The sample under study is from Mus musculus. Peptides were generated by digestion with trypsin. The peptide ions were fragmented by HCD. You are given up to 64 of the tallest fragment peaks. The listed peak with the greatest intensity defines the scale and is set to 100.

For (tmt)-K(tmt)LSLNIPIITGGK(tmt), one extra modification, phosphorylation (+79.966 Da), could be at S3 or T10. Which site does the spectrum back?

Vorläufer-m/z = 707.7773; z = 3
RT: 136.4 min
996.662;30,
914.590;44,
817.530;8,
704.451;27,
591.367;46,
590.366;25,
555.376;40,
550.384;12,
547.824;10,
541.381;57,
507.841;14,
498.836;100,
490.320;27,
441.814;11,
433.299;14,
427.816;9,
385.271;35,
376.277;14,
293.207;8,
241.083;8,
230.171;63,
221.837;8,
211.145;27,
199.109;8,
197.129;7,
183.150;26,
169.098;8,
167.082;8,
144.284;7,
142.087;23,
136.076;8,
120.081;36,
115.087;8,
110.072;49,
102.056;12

y4 at 591.367, y5 at 704.451 and y7 at 914.590: consistent with S3, not with T10. The modification is placed on S3, which gives (tmt)-K(tmt)LS(ph)LNIPIITGGK(tmt).

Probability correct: 0.99
Assignments: 498.84 [b5-H3PO4(2+)] | 230.17 [whole tag] | 591.37 [y4] | 914.59 [y7] | 555.38 [b6-H3PO4(2+)] | 385.27 [b3-H3PO4(2+)] | 996.66 [b5-H3PO4] | 490.32 [y3] | 211.15 [internal IP] | 704.45 [y5] | 183.15 [internal IP-CO] | 433.30 [y2] | 376.28 [y1] | 441.81 [b4-H3PO4(2+)] | 547.82 [b5(2+)] | 817.53 [y6]